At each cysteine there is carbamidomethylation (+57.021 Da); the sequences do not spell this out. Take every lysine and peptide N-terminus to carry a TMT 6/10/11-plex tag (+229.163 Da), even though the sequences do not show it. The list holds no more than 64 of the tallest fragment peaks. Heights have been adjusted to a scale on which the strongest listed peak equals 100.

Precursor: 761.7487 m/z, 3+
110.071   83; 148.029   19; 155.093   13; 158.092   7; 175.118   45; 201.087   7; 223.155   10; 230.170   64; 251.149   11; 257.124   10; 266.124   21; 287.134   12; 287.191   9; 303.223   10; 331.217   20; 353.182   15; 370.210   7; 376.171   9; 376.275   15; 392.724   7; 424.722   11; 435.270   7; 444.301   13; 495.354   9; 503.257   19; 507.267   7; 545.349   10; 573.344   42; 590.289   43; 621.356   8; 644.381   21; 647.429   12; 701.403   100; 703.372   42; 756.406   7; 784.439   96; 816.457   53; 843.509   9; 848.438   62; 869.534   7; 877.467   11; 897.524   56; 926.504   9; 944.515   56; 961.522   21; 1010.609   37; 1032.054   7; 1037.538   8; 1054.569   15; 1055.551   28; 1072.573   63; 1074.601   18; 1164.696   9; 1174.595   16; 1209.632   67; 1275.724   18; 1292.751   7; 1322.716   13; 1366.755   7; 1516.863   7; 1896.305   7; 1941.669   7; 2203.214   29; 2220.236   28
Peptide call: TIEAGM[+15.9949]ILHQQLLSGAAER (prob. 0.99)
Modified residues: oxidation on M6 | Molecular formula: C95[13C]4H168N27[15N]O31S | Calculated monoisotopic mass: 2282.2256 Da | Matched intensity: 81% | Backbone bonds with an ion: 15 of 18 | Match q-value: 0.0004 | Order not shown by the fragments: G15-E18
Fragment matches: 175.12 = y1; 503.26 = y5; 590.29 = y6; 703.37 = y7; 816.46 = y8; 944.52 = y9; 1072.57 = y10; 1209.63 = y11; 1322.72 = y12; 331.22 = b1; 444.30 = b2; 573.34 = b3; 644.38 = b4; 701.40 = b5; 848.44 = b6; 961.52 = b7; 1074.60 = b8; 158.09 = y1-NH3; 287.13 = y2-NH3; 926.50 = y9-H2O; 1054.57 = y10-H2O; 1055.55 = y10-NH3; 784.44 = b6-CH4SO; 897.52 = b7-CH4SO; 1010.61 = b8-CH4SO; 1275.72 = b10-CH4SO; 1516.86 = b12-CH4SO; 303.22 = a1; 545.35 = a3; 201.09 = internal-EA; 223.16 = internal-LH-CO; 251.15 = internal-LH; 257.12 = internal-QQ; 266.12 = internal-HQ; 370.21 = internal-QQL; 507.27 = internal-LHQQ; 110.07 = Imm-H; 230.17 = cleaved tag

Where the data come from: Peptides were produced with trypsin as the protease. The mass spectrometer was Orbitrap Fusion Lumos.